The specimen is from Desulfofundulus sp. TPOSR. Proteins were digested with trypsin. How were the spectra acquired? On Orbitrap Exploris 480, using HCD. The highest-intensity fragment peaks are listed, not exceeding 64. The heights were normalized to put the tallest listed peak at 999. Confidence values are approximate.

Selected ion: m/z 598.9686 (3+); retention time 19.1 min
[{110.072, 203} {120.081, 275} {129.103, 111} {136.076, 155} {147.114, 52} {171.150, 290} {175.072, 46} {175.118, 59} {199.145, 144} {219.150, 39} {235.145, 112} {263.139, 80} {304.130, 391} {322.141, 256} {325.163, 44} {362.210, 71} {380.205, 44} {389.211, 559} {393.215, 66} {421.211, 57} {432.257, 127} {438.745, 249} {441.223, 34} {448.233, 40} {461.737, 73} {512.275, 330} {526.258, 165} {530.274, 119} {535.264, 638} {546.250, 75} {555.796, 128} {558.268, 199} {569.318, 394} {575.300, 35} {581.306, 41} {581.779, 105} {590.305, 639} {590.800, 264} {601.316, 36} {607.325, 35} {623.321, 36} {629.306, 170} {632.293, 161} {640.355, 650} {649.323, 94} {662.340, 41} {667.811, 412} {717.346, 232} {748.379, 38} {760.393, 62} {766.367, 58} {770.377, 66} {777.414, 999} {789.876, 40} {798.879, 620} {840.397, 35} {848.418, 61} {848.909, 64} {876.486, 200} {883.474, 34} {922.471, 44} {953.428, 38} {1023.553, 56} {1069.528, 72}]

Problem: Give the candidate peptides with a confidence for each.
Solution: VVYVATAAAGDDEMARR
Reliability: 0.99

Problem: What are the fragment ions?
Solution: 175.118 is y1; 662.340 is y5; 546.250 is y10^2; 632.293 is y12^2; 667.811 is y13^2; 717.346 is y14^2; 798.879 is y15^2; 848.418 is y16^2; 199.145 is b2; 362.210 is b3; 789.876 is y15-18^2; 171.150 is a2; 136.076 is Imm-Y

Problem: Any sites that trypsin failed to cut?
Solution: 1 left uncut: after R16.

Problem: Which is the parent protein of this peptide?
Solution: Adenosylcobinamide kinase (SAMN02745219_00359, A0A1M6B9N3, Desulfofundulus thermosubterraneus), residues 29 to 45.

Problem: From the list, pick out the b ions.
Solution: b2 and b3.

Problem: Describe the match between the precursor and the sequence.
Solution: The calculated value is m/z 598.9650, and the resulting error is +6.1 ppm.